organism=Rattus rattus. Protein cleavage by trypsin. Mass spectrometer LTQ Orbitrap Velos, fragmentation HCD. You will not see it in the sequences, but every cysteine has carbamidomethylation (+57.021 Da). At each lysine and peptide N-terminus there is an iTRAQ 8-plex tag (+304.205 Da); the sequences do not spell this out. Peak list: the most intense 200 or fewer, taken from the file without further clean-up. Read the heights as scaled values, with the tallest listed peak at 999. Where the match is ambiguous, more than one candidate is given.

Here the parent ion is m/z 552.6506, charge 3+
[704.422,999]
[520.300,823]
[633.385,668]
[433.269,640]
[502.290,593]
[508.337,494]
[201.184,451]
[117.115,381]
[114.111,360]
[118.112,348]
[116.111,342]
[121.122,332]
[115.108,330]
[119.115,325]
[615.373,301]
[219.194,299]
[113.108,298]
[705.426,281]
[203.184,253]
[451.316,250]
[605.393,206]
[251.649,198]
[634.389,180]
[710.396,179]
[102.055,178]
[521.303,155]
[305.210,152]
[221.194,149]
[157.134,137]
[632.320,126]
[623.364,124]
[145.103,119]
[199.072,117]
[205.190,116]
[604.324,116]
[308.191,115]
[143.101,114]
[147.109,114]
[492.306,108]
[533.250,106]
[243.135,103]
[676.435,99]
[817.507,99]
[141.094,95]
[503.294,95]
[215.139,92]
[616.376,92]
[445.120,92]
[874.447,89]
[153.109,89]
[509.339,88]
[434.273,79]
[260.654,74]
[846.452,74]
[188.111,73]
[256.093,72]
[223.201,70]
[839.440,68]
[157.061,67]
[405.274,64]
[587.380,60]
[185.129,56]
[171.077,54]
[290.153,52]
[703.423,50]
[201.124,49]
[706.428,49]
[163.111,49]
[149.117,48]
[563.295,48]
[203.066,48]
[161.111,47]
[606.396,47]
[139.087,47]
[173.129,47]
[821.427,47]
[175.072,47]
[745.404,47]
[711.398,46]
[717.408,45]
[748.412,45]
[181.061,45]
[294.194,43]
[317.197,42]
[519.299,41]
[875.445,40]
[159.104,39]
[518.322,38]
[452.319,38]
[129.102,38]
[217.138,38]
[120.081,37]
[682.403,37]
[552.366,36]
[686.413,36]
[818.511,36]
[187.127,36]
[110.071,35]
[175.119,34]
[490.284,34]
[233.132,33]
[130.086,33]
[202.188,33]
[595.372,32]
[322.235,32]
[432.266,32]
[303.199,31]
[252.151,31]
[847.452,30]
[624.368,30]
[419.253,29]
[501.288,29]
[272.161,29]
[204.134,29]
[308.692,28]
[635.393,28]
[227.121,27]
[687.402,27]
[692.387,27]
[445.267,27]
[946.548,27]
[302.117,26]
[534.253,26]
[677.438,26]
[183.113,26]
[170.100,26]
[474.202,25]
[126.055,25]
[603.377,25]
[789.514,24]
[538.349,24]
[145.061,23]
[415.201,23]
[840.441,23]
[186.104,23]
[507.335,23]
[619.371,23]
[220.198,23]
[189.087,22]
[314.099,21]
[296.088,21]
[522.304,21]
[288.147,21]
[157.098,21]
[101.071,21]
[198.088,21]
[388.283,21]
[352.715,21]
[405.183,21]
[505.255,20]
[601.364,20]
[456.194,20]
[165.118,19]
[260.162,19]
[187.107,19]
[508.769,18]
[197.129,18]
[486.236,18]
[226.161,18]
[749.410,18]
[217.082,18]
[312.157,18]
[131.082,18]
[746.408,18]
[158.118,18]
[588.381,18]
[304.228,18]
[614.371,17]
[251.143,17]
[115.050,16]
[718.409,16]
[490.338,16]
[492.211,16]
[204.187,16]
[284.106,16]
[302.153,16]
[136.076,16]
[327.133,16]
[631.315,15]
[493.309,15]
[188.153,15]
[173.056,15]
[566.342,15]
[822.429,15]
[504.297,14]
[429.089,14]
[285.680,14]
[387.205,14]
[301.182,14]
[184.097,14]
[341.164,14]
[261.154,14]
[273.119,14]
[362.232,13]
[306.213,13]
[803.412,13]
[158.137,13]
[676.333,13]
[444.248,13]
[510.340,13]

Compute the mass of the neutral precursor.
1654.930 Da, i.e. (m/z − 1.00728) × 3.

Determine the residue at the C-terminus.
Lysine (K)

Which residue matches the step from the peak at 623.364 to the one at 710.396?
Peak-to-peak difference 87.032; matches serine (S), residue mass 87.032.

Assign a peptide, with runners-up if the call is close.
{"QSLAIESDGK": "firm"}

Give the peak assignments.
101.07 [imm Q], 102.06 [imm E], 113.11 [reporter], 114.11 [reporter], 115.11 [reporter], 116.11 [reporter], 117.12 [reporter], 118.11 [reporter], 119.12 [reporter], 121.12 [reporter], 145.06 [internal-DG-CO], 157.13 [internal-LA-CO], 158.14 [internal-LA-CO iso1], 173.06 [internal-DG], 173.13 [internal-SL-CO], 175.07 [internal-SD-CO], 183.11 [internal-SL-H2O], 185.13 [internal-LA], 189.09 [internal-ES-CO], 199.07 [internal-ES-H2O], 201.12 [internal-SL], 203.07 [internal-SD], 215.14 [internal-IE-CO], 217.08 [internal-ES], 226.16 [y1^2], 243.14 [internal-IE], 272.16 [internal-SLA], 305.21 [intact tag], 306.21 [intact tag iso1], 405.27 [a1], 433.27 [b1], 434.27 [b1 iso1], 451.32 [y1], 452.32 [y1 iso1], 492.31 [a2], 493.31 [a2 iso1], 502.29 [b2-H2O], 503.29 [b2-H2O iso1], 504.30 [b2-H2O iso2], 508.34 [y2], 509.34 [y2 iso1], 510.34 [y2 iso2], 520.30 [b2], 521.30 [b2 iso1], 522.30 [b2 iso2], 605.39 [a3], 606.40 [a3 iso1], 615.37 [b3-H2O], 616.38 [b3-H2O iso1], 623.36 [y3], 624.37 [y3 iso1], 633.39 [b3], 634.39 [b3 iso1], 635.39 [b3 iso2], 676.44 [a4], 677.44 [a4 iso1], 686.41 [b4-H2O], 687.40 [b4-NH3], 692.39 [y4-H2O], 704.42 [b4], 705.43 [b4 iso1], 706.43 [b4 iso2], 710.40 [y4], 711.40 [y4 iso1], 789.51 [a5], 817.51 [b5], 818.51 [b5 iso1], 821.43 [y5-H2O], 822.43 [y5-H2O iso1], 839.44 [y5], 840.44 [y5 iso1], 946.55 [b6]

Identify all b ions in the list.
b1, b2, b3, b4, b5 and b6.

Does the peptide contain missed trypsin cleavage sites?
No site was missed.

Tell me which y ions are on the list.
y1, y2, y3, y4 and y5.